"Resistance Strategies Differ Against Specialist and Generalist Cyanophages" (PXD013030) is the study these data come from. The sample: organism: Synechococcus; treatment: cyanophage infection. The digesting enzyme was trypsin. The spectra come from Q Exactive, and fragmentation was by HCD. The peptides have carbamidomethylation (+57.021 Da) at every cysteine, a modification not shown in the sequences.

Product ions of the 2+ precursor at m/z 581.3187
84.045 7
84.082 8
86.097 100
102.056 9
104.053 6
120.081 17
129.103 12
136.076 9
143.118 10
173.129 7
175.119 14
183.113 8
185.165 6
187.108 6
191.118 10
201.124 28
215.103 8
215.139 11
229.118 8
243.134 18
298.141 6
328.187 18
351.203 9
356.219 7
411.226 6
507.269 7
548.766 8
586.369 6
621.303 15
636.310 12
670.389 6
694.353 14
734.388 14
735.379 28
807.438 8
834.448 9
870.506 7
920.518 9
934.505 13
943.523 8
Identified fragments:
y1	175.119
y4	507.269
y5	636.310
y6	735.379
y7	834.448
b2	215.103
b3	328.187
a2	187.108
int(DL-CO)	201.124
int(DL)	229.118
imm. E-H2O	84.045
imm. L/I	86.097
imm. E	102.056
imm. F	120.081
Sequence: VDLVVEAFNR, probability 99%
Formula: C52H84N14O16
Backbone bonds with an ion: 6 of 9
Precursor neutral mass: 1160.623 Da